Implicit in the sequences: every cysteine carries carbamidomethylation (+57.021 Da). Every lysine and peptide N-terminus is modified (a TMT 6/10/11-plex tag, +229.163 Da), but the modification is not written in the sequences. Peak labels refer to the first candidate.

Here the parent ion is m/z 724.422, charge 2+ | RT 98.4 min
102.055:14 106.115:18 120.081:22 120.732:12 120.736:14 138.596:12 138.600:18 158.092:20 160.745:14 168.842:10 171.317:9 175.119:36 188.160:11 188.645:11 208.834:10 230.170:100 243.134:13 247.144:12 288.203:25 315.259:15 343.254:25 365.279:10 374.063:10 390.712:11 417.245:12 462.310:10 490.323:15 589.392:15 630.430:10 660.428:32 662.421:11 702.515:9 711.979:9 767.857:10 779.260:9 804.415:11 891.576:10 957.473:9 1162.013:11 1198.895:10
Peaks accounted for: 175.119 y1; 288.203 y2; 417.245 y3; 343.254 b1; 490.323 b2; 589.392 b3; 660.428 b4; 158.092 y1-NH3; 315.259 a1; 102.055 immonium E; 120.081 immonium F; 230.170 whole tag
Best match: LFVALEEELR (prob. 99%)
Mods: only the fixed ones
Calculated monoisotopic mass: 1446.8285 Da
Share of listed intensity explained: 51%
Cleavages seen: 7 of 9
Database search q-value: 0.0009
Species: Drosophila melanogaster
Neutral mass: 1446.829 Da
Order not shown by the fragments: L5-E7

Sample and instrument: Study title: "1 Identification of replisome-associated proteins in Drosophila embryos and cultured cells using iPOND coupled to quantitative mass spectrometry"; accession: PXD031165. Sample origin: Drosophila melanogaster. Recorded for this sample: material: whole embryos; time: 3-5 h after egg laying (post-MZT); extract: iPOND streptavidin pull-down of EdU-labelled nascent chromatin; multiplexed conditions: EdU pulse and thymidine chase replicates. The digesting enzyme was trypsin. MS/MS fragmentation: HCD.